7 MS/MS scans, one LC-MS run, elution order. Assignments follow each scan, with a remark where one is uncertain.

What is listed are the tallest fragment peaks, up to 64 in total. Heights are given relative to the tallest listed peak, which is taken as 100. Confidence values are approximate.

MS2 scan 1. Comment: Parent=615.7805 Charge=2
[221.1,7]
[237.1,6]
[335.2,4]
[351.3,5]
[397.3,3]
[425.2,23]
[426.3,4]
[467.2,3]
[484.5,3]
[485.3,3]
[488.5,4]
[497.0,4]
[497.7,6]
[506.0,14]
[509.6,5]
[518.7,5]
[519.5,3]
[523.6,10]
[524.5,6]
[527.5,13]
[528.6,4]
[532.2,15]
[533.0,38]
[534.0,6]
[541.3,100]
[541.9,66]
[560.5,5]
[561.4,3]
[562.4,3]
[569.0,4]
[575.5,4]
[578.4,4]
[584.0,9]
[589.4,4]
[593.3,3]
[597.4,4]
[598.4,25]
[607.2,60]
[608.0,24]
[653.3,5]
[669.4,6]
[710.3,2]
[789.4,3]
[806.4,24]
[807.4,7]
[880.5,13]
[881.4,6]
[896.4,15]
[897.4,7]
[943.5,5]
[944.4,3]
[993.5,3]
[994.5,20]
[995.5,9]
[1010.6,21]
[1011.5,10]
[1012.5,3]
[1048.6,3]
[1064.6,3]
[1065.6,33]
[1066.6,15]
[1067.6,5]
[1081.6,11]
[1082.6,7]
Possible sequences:
* SSLHPMGGLNAM[Oxidation] [50%]
* SSLHPM[Oxidation]GGLNAM [45%]
The peaks do not settle the modification site.
Fragment annotation (top candidate): y2 237.1, y3 351.3, y6 578.4, y8 806.4, y9 943.5, b4 425.2, b6 653.3, b7 710.3, b9 880.5, b10 994.5, b11 1065.6, y8-NH3 789.4, b11-NH3 1048.6, a4 397.3, parent-H2O 2+ 607.2, b4 M+1 426.3, y8 M+1 807.4, b9 M+1 881.4, y9 M+1 944.4, b10 M+1 995.5, b11 M+1 1066.6

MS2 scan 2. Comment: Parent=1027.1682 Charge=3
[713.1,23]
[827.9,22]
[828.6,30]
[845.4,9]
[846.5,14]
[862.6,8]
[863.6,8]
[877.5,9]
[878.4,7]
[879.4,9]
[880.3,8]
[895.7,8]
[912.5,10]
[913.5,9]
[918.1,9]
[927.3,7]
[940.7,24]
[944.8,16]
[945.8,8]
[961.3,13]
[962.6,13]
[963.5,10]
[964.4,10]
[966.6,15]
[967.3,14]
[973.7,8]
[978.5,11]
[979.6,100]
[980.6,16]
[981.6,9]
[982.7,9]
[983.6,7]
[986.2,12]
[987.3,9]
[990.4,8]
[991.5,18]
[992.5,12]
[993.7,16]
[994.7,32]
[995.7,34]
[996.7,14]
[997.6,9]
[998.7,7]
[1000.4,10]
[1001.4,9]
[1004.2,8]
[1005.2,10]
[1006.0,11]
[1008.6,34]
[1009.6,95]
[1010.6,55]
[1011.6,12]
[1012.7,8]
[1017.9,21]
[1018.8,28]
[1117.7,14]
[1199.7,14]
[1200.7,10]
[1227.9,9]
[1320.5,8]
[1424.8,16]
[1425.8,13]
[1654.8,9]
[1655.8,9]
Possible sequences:
* YKKIGQQPQQPGAPPQQDYTKAWEEY as its M+1 isotope [85%]
Mods: none | Elemental formula: C140H204N36O43
Fragment annotation: y13 1654.8, y13 2+ 827.9, y16 2+ 940.7, b7 846.5, b10 1199.7, b13 1424.8, b13 2+ 713.1, b18 2+ 995.7, b23 2+ 1320.5, b10 M+1 1200.7, b13 M+1 1425.8, y13 M+1 1655.8

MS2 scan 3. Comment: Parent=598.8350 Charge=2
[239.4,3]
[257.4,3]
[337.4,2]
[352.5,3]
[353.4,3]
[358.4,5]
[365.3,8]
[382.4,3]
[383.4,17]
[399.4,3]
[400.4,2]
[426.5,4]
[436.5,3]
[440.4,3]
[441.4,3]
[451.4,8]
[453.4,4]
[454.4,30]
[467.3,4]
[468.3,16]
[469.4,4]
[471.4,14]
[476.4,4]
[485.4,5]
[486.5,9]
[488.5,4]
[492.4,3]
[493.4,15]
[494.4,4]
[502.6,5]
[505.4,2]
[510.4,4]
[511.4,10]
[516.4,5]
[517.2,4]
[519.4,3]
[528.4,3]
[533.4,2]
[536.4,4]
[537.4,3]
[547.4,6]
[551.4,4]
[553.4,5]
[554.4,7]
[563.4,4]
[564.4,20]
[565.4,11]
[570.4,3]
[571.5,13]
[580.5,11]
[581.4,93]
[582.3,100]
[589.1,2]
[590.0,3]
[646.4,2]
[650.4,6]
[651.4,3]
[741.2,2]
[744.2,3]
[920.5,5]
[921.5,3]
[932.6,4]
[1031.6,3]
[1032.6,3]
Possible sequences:
* KKLASDAGIFF [75%]
Fragment annotation: y5 554.4, b5 528.4, b10 1031.6, b5-H2O 510.4, b5-NH3 511.4, b10 M+1 1032.6

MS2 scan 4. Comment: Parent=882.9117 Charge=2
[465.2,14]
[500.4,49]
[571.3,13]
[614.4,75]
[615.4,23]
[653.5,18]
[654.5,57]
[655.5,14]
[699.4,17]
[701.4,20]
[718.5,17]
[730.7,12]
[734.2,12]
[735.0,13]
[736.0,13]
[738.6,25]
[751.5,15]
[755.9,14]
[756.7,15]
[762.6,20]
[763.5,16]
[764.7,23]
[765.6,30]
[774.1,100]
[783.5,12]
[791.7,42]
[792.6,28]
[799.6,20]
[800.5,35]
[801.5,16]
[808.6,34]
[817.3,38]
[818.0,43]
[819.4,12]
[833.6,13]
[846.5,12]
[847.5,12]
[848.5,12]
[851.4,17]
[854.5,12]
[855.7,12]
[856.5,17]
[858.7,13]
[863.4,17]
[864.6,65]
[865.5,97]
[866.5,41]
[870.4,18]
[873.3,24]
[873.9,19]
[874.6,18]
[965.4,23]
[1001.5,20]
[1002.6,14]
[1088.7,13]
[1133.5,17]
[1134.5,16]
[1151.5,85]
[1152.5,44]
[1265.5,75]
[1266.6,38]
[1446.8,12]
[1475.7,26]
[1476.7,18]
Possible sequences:
* SGSSPSSSSSNSVNPIASL [90%]
Mods: none | Elemental formula: C70H117N21O32
Fragment annotation: y5 500.4, y6 614.4, y8 800.5, y10 1001.5, y11 1088.7, y15 1446.8, b10 851.4, b11 965.4, b13 1151.5, b14 1265.5, b16 1475.7, b13-H2O 1133.5, parent-H2O 2+ 873.9, y6 M+1 615.4, y8 M+1 801.5, y10 M+1 1002.6, b13 M+1 1152.5, b14 M+1 1266.6, b16 M+1 1476.7

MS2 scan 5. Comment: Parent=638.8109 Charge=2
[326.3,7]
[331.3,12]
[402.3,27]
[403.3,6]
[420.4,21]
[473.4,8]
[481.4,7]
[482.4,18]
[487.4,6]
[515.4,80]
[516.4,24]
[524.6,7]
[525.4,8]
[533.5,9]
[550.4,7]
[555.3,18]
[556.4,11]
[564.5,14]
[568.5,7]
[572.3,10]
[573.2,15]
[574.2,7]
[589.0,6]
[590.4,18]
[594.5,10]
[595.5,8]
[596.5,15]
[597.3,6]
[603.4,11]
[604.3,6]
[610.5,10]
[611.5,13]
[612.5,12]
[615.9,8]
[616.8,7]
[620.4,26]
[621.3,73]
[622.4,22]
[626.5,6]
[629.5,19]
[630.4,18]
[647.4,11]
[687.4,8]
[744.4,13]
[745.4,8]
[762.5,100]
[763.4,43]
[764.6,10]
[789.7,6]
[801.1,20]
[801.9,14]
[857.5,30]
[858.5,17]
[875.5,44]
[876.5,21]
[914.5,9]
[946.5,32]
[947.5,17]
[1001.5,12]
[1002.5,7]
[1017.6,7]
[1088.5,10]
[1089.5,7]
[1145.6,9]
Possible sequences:
* AGMAALN[Deamidated]GGLGSSGL [98%]
Mods: deamidation on N7 | Elemental formula: C52H89N15O20S
Fragment annotation: y5 420.4, y6 533.5, y7 590.4, y8 647.4, y9 762.5, y10 875.5, y11 946.5, y12 1017.6, b4 331.3, b5 402.3, b6 515.4, b8 687.4, b9 744.4, b10 857.5, b11 914.5, b12 1001.5, b13 1088.5, b14 1145.6, a6 487.4, b6 M+1 516.4, y9 M+1 763.4, y10 M+1 876.5, y11 M+1 947.5, b12 M+1 1002.5, b13 M+1 1089.5

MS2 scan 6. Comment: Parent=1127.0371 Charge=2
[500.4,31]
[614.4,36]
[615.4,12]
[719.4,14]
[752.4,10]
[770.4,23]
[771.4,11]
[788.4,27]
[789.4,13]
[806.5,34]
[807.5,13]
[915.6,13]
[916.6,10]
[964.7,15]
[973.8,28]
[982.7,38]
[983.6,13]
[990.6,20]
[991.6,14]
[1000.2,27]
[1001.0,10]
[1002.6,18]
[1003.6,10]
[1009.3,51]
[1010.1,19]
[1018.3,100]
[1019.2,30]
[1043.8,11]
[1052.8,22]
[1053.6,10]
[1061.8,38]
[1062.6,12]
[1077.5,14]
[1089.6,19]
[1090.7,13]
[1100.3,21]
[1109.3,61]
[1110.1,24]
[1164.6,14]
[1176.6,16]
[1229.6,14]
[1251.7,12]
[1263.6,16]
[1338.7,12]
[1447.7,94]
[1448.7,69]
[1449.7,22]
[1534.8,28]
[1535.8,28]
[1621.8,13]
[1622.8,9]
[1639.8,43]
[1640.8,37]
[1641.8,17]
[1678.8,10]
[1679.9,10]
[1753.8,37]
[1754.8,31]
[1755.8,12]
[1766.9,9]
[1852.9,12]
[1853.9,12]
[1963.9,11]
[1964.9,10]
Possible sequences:
* SVLTSSGSSPSSSSSN[Deamidated]SVNPIASL [90%]
Mods: deamidation on N16 | Elemental formula: C91H153N25O41
Fragment annotation: y5 500.4, y6 614.4, y9 915.6, y10 1002.6, y11 1089.6, y12 1176.6, y13 1263.6, y15 1447.7, y16 1534.8, y18 1678.8, y20 1852.9, b8 719.4, b9 806.5, b11 990.6, b12 1077.5, b13 1164.6, b14 1251.7, b15 1338.7, b18 1639.8, b19 1753.8, b21 1963.9, b9-H2O 788.4, y17 or b18-H2O 1621.8, y6 M+1 615.4, b9-H2O M+1 789.4, b9 M+1 807.5, y9 M+1 916.6, b11 M+1 991.6, y10 M+1 1003.6, y11 M+1 1090.7, y15 M+1 1448.7, y16 M+1 1535.8, b18 M+1 1640.8, y18 M+1 1679.9, b19 M+1 1754.8, y20 M+1 1853.9, b21 M+1 1964.9

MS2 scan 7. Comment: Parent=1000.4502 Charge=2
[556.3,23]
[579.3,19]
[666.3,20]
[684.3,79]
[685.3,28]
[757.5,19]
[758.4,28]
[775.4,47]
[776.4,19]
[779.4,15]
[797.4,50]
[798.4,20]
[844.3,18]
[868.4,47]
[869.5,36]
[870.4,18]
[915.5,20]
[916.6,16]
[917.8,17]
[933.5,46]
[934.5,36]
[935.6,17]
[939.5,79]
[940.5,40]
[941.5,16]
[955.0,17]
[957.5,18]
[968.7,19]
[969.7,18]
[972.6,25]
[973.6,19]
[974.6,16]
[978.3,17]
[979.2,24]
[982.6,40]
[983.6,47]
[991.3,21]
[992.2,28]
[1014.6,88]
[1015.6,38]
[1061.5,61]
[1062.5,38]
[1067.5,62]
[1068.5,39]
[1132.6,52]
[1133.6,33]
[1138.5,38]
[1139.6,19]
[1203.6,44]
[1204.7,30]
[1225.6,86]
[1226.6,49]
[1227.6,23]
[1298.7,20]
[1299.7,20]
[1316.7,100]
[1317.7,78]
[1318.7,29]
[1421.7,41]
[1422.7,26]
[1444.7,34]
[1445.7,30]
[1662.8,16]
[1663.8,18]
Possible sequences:
* VSYDNPVSAQAAIQSMN[Deamidated]GF [95%]
Mods: deamidation on N17 | Elemental formula: C86H130N22O31S
Fragment annotation: y5 556.3, y6 684.3, y7 797.4, y8 868.4, y9 939.5, y10 1067.5, y11 1138.5, y12 1225.6, y14 1421.7, b5 579.3, b7 775.4, b9 933.5, b10 1061.5, b11 1132.6, b12 1203.6, b13 1316.7, b14 1444.7, b16 1662.8, y6-H2O 666.3, y7-H2O 779.4, b7-H2O 757.5, b7-NH3 758.4, b8-H2O 844.3, b9-H2O 915.5, b13-H2O 1298.7, b13-NH3 1299.7, y6 M+1 685.3, b7 M+1 776.4, y7 M+1 798.4, y9 M+1 940.5, b10 M+1 1062.5, y10 M+1 1068.5, b11 M+1 1133.6, y11 M+1 1139.6, b12 M+1 1204.7, y12 M+1 1226.6, b13 M+1 1317.7, y14 M+1 1422.7, b14 M+1 1445.7, b16 M+1 1663.8

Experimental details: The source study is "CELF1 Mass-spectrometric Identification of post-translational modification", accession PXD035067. Sampled organism(s): Homo sapiens. Sample conditions: strain: MCF-10A; material: cells, GFP-CELF1 immunoprecipitate gel band; genotype: overexpression of GFP-tagged wild-type CELF1; extract: chymotrypsin digest. Protein digestion was performed with chymotrypsin. Fragment spectra were generated by CID and measured on Orbitrap Fusion Lumos. Expect fragment mass errors of up to 0.5 m/z.